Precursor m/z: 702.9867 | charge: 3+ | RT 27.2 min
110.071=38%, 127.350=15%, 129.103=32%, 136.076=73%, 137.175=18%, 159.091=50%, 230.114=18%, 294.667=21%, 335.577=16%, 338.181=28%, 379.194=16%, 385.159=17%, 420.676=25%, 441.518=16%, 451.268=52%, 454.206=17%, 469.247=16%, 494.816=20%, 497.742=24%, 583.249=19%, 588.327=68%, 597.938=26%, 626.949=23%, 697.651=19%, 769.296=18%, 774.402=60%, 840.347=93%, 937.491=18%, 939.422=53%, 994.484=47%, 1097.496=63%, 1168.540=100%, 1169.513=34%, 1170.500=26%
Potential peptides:
1. TQSHEADAVACGYWHLYR (confidence 99%)
PTMs: none
Elemental formula: C93H131N27O28S
Calculated monoisotopic mass: 2105.9378 Da
Precursor error: +0.2 ppm
Bonds covered: 13 of 17
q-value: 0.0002
Source protein: Pyruvate:ferredoxin oxidoreductase (nifJ, A0A4P9C5U9)
Residues: 1089-1106
Taxon: Eubacterium maltosivorans
Peak labels: immonium H (110.07); immonium Y (136.08); immonium W (159.09); b2 (230.11); y4(2+) (294.67); y2 (338.18); y5-NH3(2+) (379.19); b7(2+) (385.16); b8(2+) (420.68); y3 (451.27); b4 (454.21); y6(2+) (469.25); y7(2+) (497.74); b5 (583.25); y4 (588.33); b7 (769.30); y5 (774.40); b8 (840.35); b9 (939.42); y7 (994.48); y8 (1097.50); y9 (1168.54); b12 (1170.50)

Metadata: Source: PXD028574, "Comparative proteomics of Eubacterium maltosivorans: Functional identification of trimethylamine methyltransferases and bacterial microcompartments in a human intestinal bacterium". Derived from Eubacterium maltosivorans. Conditions of this sample: material: cells; medium: basal medium with 2.5 g/L peptone and 2.5 g/L yeast extract; time: late exponential phase. Cleaved with trypsin. Measured on Orbitrap Exploris 480 (HCD).